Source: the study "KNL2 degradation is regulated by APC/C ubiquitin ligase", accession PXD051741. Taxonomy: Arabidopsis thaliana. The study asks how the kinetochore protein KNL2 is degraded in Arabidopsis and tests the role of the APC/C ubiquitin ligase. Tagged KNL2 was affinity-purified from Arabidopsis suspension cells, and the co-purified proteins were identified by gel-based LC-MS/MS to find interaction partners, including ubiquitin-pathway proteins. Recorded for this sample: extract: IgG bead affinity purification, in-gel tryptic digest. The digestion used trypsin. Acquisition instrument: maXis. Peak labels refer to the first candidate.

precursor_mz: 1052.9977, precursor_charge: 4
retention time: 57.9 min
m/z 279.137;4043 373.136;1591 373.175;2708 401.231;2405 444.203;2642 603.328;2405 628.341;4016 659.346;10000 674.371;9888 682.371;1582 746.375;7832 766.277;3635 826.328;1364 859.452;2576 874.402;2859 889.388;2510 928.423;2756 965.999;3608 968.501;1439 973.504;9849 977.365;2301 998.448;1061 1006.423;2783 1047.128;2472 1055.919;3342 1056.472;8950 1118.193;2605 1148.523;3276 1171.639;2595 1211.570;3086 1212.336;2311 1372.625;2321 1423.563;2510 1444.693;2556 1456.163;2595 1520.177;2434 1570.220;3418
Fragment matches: 659.346 is y_6, 746.375 is y_7 +S, 859.452 is y_8 +L, 973.504 is y_9 +N, 1171.639 is y_11 +VV, 1006.423 is b_8, 1211.570 is b_20^2+, 373.136 is int. DQE
Possible identities:
#1 DSYMHPQFM(+15.99)SDVMKPLQIEQLMDQEVVNLSGGELQR (outside chance, 20%)
#2 DSYMHPQFMSDVM(+15.99)KPLQIEQLMDQEVVNLSGGELQR (outside chance, 15%)
#3 DSYMHPQFMSDVMKPLQIEQLM(+15.99)DQEVVNLSGGELQR (outside chance, 15%)
#4 anything else (uncertain, 50%)
The doubt is over which residue is modified.